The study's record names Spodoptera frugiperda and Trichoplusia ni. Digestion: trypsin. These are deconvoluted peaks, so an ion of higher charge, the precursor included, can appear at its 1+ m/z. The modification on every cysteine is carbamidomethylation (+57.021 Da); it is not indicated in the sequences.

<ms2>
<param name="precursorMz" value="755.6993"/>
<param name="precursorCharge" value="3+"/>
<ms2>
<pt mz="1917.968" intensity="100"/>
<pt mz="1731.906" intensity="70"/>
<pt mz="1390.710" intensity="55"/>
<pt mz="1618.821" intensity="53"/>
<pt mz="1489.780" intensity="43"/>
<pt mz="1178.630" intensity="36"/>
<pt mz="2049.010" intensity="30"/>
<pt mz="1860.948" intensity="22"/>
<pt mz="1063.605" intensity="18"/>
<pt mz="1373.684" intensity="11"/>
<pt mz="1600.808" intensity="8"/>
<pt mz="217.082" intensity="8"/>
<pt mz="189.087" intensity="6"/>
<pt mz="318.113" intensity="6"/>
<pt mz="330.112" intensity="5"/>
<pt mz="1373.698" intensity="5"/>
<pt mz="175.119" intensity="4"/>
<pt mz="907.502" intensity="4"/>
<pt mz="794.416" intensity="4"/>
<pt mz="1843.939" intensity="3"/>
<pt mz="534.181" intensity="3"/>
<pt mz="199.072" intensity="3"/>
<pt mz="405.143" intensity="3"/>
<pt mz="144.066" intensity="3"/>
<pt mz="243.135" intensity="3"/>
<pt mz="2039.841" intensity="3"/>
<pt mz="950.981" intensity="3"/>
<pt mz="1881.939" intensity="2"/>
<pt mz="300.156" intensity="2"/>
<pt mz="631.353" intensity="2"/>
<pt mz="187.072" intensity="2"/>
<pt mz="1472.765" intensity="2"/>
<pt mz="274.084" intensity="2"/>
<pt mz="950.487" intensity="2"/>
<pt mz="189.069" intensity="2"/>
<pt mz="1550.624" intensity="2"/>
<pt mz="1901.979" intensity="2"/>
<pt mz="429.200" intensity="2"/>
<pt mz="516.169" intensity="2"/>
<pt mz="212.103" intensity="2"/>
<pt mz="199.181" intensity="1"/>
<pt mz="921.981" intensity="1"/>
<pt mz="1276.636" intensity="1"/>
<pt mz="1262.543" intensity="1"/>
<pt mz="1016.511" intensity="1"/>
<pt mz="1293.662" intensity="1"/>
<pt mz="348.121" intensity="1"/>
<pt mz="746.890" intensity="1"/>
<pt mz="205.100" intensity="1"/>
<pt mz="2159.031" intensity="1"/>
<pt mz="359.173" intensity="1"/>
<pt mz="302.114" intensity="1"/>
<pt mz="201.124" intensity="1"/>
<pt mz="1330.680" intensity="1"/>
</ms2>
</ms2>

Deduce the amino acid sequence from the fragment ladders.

The precursor ion at m/z 755.6993 carries charge 3+, so its neutral mass is 2264.076 Da.

Reading the y ions from the C-terminus, with water plus a proton (19.018) as the start:
y1 175.119: +156.101 = R
y ion 631.353: +456.234 = a gap, left open
y ion 794.416: +163.063 = Y
y ion 907.502: +113.086 = L/I
y ion 1063.605: +156.103 = R
y ion 1178.630: +115.025 = D
y ion 1293.662: +115.032 = D
y ion 1390.710: +97.048 = P
y ion 1489.780: +99.070 = V
y ion 1618.821: +129.041 = E
y ion 1731.906: +113.085 = L/I
y ion 1860.948: +129.042 = E
y ion 1917.968: +57.020 = G
y ion 2049.010: +131.042 = M
End of the y ladder to MH+: 216.07 = a gap that may be D + T, or E + S (this step gives no order)

From the N-terminus, the b series, with one proton (1.007) as its origin:
b2 217.082: +216.075 = a gap that may be D + T, or E + S (this step gives no order)
b3 348.121: +131.039 = M
b4 405.143: +57.022 = G

What the steps support is <216.075>MGELEVPDDRLY<456.234>R; they leave the rest open. Read L as L or I.

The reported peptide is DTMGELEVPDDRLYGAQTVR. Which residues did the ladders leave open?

Gap 216.075 -> DT (216.075)
Gap 456.234 -> GAQTV (456.233)
Its calculated mass is 2264.074 Da, and the precursor gives 2264.076.

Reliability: 99%
Peak labels:
m/z 175.119: y1
m/z 187.072: int. GE
m/z 189.069: int. MG
m/z 189.087: a2
m/z 199.072: b2-18
m/z 201.124: int. TV
m/z 217.082: b2
m/z 243.135: int. EL
m/z 300.156: int. GEL
m/z 318.113: int. MGE
m/z 330.112: b3-18
m/z 348.121: b3
m/z 405.143: b4
m/z 429.200: int. GELE
m/z 631.353: y6
m/z 794.416: y7
m/z 907.502: y8
m/z 921.981: y16-18^2
m/z 950.487: y17-18^2
m/z 950.981: y17-17^2
m/z 1063.605: y9
m/z 1178.630: y10
m/z 1276.636: y11-17
m/z 1293.662: y11
m/z 1373.684: y12-17
m/z 1390.710: y12
m/z 1472.765: y13-17
m/z 1489.780: y13
m/z 1600.808: y14-18
m/z 1618.821: y14
m/z 1731.906: y15
m/z 1860.948: y16
m/z 1917.968: y17
m/z 2049.010: y18